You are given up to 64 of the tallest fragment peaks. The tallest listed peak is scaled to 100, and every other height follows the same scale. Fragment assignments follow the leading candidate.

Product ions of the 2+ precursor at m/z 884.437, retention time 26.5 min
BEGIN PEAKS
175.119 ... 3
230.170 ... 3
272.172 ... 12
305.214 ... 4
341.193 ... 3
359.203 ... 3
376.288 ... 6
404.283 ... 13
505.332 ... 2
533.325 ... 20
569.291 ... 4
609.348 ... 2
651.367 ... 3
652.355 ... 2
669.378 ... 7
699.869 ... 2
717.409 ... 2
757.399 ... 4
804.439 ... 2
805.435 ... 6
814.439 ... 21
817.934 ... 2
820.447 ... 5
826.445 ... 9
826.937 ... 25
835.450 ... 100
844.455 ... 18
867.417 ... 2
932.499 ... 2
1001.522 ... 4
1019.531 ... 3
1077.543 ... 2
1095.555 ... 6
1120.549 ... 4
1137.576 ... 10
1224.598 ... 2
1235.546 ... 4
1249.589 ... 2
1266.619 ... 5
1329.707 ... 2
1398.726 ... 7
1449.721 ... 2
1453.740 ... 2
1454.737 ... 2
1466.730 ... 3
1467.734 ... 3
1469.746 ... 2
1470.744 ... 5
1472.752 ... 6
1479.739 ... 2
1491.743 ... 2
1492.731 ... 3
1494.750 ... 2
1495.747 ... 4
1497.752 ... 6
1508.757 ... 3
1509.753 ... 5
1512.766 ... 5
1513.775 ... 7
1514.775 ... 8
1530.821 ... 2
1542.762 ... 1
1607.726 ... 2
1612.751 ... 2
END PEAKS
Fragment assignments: {"175.119": "y1+", "272.172": "y2+", "1235.546": "y11+", "404.283": "b1+", "533.325": "b2+", "717.409": "b4+", "804.439": "b5+", "932.499": "b6+", "1019.531": "b7+", "1329.707": "b10+", "341.193": "y3-H3PO4+", "651.367": "y6-H3PO4+", "1137.576": "y11-H3PO4+", "569.291": "y11-H3PO4++", "1266.619": "y12-H3PO4+", "1001.522": "b7-H2O+", "1398.726": "b11-H3PO4+", "699.869": "b11-H3PO4++", "376.288": "a1+", "505.332": "a2+", "835.450": "p-H3PO4++", "305.214": "whole tag"}
Assignment: [TMTpro]-VEPSSQSPGRS[Phospho]PR (confidence 55%); [TMTpro]-VEPSSQS[Phospho]PGRSPR (confidence 40%)
The peaks do not settle the modification site.
Protein match: ELKS/Rab6-interacting/CAST family member 1 (ERC1, Q8IUD2); Protein positions: 11-23; Measured neutral mass: 1766.859 Da

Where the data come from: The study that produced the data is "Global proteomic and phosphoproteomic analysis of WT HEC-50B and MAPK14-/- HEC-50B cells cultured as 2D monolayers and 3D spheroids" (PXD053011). The sample comes from Homo sapiens. The sample: strain: HEC-50B; material: cells; time: 12 days culture; extract: phosphopeptides (Fe-NTA enrichment); mixed conditions: wild type and MAPK14 knockout, 2D monolayer and 3D spheroid; fraction: 2. For digestion, trypsin was used. MS instrument: Orbitrap Exploris 480 | fragmentation: HCD.